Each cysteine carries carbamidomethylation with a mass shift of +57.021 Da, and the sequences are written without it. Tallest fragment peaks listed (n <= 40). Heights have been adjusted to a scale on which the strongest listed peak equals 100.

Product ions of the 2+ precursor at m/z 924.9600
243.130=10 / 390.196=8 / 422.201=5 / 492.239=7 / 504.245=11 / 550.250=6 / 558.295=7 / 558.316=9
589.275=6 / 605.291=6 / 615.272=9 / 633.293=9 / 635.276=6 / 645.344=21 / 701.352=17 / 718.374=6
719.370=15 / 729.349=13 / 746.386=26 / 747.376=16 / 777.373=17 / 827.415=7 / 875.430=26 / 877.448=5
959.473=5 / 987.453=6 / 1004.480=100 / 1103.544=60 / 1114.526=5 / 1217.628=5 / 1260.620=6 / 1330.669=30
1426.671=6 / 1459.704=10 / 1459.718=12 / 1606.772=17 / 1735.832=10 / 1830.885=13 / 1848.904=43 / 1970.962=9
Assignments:
y4 558.316
y5 645.344
y7 875.430
y8 1004.480
y11 1330.669
y12 1459.718
y13 1606.772
y14 1735.832
b2 243.130
b3 390.196
b5 633.293
b6 746.386
b9 1103.544
y8-NH3 987.453
b5-H2O 615.272
b6-NH3 729.349
b7-H2O 827.415
a5 605.291
a6 718.374
precursor 1848.904
int. FENL 504.245
Interpretation: LEFENLVEETSHFVR, probability 0.99
Mods: none | Monoisotopic mass: 1847.9054 Da | Error: +0.0 ppm | Matched intensity: 73% | Bond coverage: 11 of 14 | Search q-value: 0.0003 | From protein: Glypican-6 (Gpc6, Q9R087) | Residues: 81-95 | Order not fixed by the main ion series: H12-R15

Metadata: The sample under study is from Mus musculus. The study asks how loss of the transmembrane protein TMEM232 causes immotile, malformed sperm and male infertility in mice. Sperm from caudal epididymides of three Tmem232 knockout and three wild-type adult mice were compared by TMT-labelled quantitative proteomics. Sperm lysed in 8 M urea with protease inhibitors, sonicated, BCA-quantified, trypsin-digested, TMT-labelled; UPLC coupled to timsTOF Pro; MaxQuant search against UniProt mouse. Experimental condition: material: sperm from caudal epididymis; time: 8 weeks old; multiplexed genotypes: Tmem232 knockout and wild type. Cleaved with trypsin. Instrument | timsTOF Pro. Fragment peaks have been charge-reduced to 1+ wherever their charge could be determined.